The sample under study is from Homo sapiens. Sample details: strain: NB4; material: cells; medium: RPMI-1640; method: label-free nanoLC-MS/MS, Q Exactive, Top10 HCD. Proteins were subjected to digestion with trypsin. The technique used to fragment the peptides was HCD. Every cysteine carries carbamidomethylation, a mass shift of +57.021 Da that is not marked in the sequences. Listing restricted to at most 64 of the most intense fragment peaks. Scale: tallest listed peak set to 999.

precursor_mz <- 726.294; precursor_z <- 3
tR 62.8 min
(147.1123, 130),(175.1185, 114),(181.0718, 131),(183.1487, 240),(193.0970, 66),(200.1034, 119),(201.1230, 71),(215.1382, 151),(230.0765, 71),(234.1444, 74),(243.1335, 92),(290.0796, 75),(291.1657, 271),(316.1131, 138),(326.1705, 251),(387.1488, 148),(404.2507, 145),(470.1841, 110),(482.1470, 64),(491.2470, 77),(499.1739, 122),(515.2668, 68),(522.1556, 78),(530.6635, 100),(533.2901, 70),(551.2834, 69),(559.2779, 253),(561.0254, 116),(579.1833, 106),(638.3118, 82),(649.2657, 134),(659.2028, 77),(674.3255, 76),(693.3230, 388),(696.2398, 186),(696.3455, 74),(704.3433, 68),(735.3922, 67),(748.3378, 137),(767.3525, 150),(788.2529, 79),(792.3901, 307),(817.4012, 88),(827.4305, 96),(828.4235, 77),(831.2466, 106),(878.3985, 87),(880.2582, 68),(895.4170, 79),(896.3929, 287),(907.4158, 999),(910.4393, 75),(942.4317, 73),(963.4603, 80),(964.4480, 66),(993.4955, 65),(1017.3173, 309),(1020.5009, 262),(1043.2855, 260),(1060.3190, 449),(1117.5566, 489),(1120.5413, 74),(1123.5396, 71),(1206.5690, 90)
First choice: (carb)-HTGCCGDNDPIDVCEIGSK (confident, 99%)
Mods: carbamylation on the N-terminus | Chemical formula: C84H133N27O35S3 | Calculated mass: 2175.8620 Da | Intensity explained: 57% | Protein: Inorganic pyrophosphatase (PPA1, Q15181) | Residues whose order the peaks leave open: T2-C4, G6-D7, N8-D9
Identified fragments:
(147.1123, 130) (y1),(175.1185, 114) (n/a),(181.0718, 131) (b1),(183.1487, 240) (n/a),(193.0970, 66) (n/a),(200.1034, 119) (n/a),(201.1230, 71) (n/a),(215.1382, 151) (int. EI-CO),(230.0765, 71) (int. DN),(234.1444, 74) (y2),(243.1335, 92) (int. EI),(290.0796, 75) (int. CE),(291.1657, 271) (y3),(316.1131, 138) (n/a),(326.1705, 251) (int. DPI),(387.1488, 148) (n/a),(404.2507, 145) (y4),(470.1841, 110) (n/a),(482.1470, 64) (n/a),(491.2470, 77) (n/a),(499.1739, 122) (b4),(515.2668, 68) (n/a),(522.1556, 78) (b9-NH3 2+),(530.6635, 100) (b9 2+),(533.2901, 70) (y5),(551.2834, 69) (n/a),(559.2779, 253) (y10 2+),(561.0254, 116) (n/a),(579.1833, 106) (b10 2+),(638.3118, 82) (n/a),(649.2657, 134) (n/a),(659.2028, 77) (b5),(674.3255, 76) (n/a),(693.3230, 388) (y6),(696.2398, 186) (n/a),(696.3455, 74) (n/a),(704.3433, 68) (n/a),(735.3922, 67) (n/a),(748.3378, 137) (n/a),(767.3525, 150) (n/a),(788.2529, 79) (n/a),(792.3901, 307) (y7),(817.4012, 88) (n/a),(827.4305, 96) (n/a),(828.4235, 77) (n/a),(831.2466, 106) (b7),(878.3985, 87) (n/a),(880.2582, 68) (n/a),(895.4170, 79) (n/a),(896.3929, 287) (n/a),(907.4158, 999) (y8),(910.4393, 75) (n/a),(942.4317, 73) (n/a),(963.4603, 80) (n/a),(964.4480, 66) (n/a),(993.4955, 65) (n/a),(1017.3173, 309) (n/a),(1020.5009, 262) (y9),(1043.2855, 260) (b9-NH3),(1060.3190, 449) (b9),(1117.5566, 489) (y10),(1120.5413, 74) (n/a),(1123.5396, 71) (n/a),(1206.5690, 90) (n/a)